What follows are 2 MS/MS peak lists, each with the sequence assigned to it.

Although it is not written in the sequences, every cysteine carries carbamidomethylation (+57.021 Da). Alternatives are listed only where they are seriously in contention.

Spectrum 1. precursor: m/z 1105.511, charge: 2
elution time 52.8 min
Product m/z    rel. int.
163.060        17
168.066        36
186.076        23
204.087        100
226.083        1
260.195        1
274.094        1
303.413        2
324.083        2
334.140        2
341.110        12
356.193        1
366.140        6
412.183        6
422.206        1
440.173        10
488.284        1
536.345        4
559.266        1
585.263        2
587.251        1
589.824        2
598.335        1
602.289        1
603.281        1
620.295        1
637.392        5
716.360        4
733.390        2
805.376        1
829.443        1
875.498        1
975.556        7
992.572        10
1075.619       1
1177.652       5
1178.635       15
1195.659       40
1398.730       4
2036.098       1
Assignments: 260.195 [y2], 536.345 [y4], 637.392 [y5], 356.193 [b3], 620.295 [b5], 733.390 [b6], 226.083 [b2-NH3], 602.289 [b5-H2O], 603.281 [b5-NH3], 716.360 [b6-NH3], 829.443 [b7-NH3], 168.066 [oxonium HexNAc-2H2O], 186.076 [oxonium HexNAc-H2O], 204.087 [oxonium HexNAc], 366.140 [oxonium HexHexNAc], 598.335 [Y1 2+], 992.572 [Y0], 1195.659 [Y1], 1398.730 [Y2]
Putative peptide: QN[Glycan:HexNAc2Hex5]ITYLLK isolated at M+1, probability 0.90
PTMs: an N-glycan of composition HexNAc2Hex5 on N2 | Matched intensity: 72%

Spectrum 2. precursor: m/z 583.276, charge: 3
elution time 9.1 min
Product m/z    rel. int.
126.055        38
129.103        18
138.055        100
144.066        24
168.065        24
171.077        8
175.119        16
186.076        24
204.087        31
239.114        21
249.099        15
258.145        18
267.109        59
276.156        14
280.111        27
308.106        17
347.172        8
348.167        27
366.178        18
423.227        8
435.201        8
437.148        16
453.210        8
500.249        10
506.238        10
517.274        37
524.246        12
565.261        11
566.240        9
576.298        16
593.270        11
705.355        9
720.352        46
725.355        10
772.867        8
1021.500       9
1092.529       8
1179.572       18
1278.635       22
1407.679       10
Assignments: 175.119 [y1], 517.274 [y5], 705.355 [y7], 1021.500 [y10], 1092.529 [y11], 1179.572 [y12], 1278.635 [y13], 1407.679 [y14], 267.109 [b2], 366.178 [b3], 453.210 [b4], 524.246 [b5], 500.249 [y5-NH3], 249.099 [b2-H2O], 348.167 [b3-H2O], 435.201 [b4-H2O], 506.238 [b5-H2O], 593.270 [b6-H2O], 239.114 [a2], 138.055 [oxonium HexNAc fragment], 144.066 [oxonium HexNAc fragment], 168.065 [oxonium HexNAc-2H2O], 186.076 [oxonium HexNAc-H2O], 204.087 [oxonium HexNAc], 772.867 [Y0 2+], 258.145 [int(VSA)]
Putative peptide: HEVSASTQSTPASSR + O-linked sugar of composition HexNAc1 (+203.079 Da) (site open), probability 0.90

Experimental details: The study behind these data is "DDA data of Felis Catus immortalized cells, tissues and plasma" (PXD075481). This one is from Felis catus. Resource study building a PeptideAtlas of the domestic cat proteome from immortalized feline cell lines, several tissues and serum using DDA proteomics. Tissues come from a single healthy cat, acquired as technical replicate runs; the aim is identification coverage, not comparison between groups. Tissue homogenized in 8 M urea, reduced (TCEP), alkylated (iodoacetamide), trypsin digested, C18 cleaned; nanoLC DDA on Q Exactive HF, mostly 4 h gradients, three replicate runs per tissue. Sample conditions: material: brain tissue; health: healthy. Enzyme: trypsin. The instrument was Q Exactive HF, and the fragmentation method was HCD.